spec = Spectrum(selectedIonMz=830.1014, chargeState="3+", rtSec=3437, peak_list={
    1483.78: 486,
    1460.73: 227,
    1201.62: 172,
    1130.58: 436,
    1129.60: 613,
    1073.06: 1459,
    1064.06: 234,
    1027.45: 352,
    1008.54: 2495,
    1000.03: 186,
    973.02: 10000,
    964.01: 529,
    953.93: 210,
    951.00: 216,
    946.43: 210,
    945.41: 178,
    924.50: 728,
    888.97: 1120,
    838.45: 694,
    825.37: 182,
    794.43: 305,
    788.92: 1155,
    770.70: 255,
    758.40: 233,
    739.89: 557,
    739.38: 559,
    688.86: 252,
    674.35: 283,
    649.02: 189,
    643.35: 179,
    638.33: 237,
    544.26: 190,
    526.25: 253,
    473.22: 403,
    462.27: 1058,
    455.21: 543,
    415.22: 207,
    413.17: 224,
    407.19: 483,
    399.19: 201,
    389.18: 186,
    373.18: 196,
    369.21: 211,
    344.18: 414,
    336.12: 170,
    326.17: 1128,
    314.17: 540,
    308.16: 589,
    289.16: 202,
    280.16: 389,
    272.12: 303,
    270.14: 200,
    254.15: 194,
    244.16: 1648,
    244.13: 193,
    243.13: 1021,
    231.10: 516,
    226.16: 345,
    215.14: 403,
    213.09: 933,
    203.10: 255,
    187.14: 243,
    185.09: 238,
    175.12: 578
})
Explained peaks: y1 +R (175.12), y4 +ISS (462.27), y6 +PD (674.35), y12++ (638.33), y13++ +T (688.86), y14++ +T (739.38), y15++ +V (788.92), y16++ +V (838.45), y17++ +T (888.97), y18++ +A (924.50), y19++ +P (973.02), y20++ +A (1008.54), y21++ +E (1073.06), y22++ +L (1129.60), b2 +ET (231.10), b3 +L (344.18), b4 +E (473.22), b5 +A (544.26), y11-NH3 (1201.62), y14-NH3 (1460.73), y19-H2O++ (964.01), y21-H2O++ (1064.06), b2-H2O (213.09), b3-H2O (326.17), b4-H2O (455.21), b5-H2O (526.25), a2 (203.10), int TL-CO (187.14), int TL (215.14), int LE (243.13), int PAT (270.14), int LEA (314.17), int PATV (369.21), int TLEA (415.22)
Potential peptides:
  ETLEAPATVVTTGSSLTRPDISSR (0.99)
Molecular formula: C104H178N30O40
Theoretical neutral mass: 2487.2817 Da
Mass error: +0.3 ppm
Matched intensity: 75%
Backbone bonds with an ion: 14 of 23

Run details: Taxonomy: Rattus norvegicus. Experimental condition: material: cardiac mitochondria; treatment: ex vivo ischemia-reperfusion; medium: hyperglycemic Krebs-Henseleit buffer. Digestion of the proteins employed trypsin. Instrument of acquisition: Q Exactive HF.